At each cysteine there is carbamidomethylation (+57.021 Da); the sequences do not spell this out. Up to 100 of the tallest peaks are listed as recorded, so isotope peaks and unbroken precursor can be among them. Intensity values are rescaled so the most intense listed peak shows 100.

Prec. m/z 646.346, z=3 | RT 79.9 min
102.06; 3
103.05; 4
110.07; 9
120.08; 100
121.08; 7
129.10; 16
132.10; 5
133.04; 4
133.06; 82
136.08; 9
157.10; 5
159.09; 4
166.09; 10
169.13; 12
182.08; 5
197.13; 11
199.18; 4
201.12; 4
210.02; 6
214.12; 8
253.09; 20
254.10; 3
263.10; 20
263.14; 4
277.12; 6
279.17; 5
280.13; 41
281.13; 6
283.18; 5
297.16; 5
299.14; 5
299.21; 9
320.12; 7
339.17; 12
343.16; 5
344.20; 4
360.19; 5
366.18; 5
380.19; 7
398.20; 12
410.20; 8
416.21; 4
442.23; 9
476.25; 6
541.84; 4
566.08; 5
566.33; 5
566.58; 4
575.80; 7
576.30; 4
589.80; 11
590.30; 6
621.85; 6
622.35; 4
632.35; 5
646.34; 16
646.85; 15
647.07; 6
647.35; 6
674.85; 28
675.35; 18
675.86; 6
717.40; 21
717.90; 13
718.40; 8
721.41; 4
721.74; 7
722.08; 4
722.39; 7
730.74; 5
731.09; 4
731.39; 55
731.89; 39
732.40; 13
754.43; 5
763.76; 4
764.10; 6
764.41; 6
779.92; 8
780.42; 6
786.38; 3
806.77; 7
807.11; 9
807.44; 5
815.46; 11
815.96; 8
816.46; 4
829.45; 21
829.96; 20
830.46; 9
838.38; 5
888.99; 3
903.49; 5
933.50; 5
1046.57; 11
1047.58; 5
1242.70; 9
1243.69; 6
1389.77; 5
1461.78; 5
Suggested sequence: VGGTTPGKGGQTHLGLPVFN (confidence 99%)
Modified residues: none; Molecular formula: C86H137N25O26; Theoretical neutral mass: 1936.0167 Da; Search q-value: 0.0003; From protein: Succinate--CoA ligase [ADP/GDP-forming] subunit alpha, mitochondrial (SUCLG1, P53597); Residues whose order the peaks leave open: V1-G2, P6-H13, L14-G15
Fragment matches: immonium F = 120.08 | y1 = 133.06 | b16++ = 731.39 | y2 = 280.13 | b16++ M+1 = 731.89 | b15++ = 674.85 | b18++ = 829.45 | b18++ M+1 = 829.96 | y2-NH3 = 263.10 | b15++ M+1 = 675.35 | a2 = 129.10 | precursor+++ = 646.34 | b16++ M+2 = 732.40 | b5-H2O = 398.20 | internal PV-CO = 169.13 | b13++ = 589.80 | internal PV = 197.13 | immonium H = 110.07 | b18++ M+2 = 830.46 | b17++ = 779.92 | b3 = 214.12 | immonium F M+1 = 121.08 | b16-H2O++ = 722.39 | b15++ M+2 = 675.86 | y2 M+1 = 281.13 | b13++ M+1 = 590.30 | b17++ M+1 = 780.42 | y4 = 476.25 | internal PGK = 283.18 | b16 = 1461.78 | b2 = 157.10 | b4-H2O = 297.16 | internal PVF = 344.20 | b5 = 416.21

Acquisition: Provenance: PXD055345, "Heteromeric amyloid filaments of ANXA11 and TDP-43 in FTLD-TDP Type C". Species: Homo sapiens. Recorded for this sample: material: prefrontal cortex, sarkosyl-insoluble filament extract; clinical group: FTLD-TDP type C; extract: sarkosyl-insoluble, chymotrypsin digest; fraction: 1. Digested with chymotrypsin. MS2 spectra: HCD, acquired on Q Exactive Plus.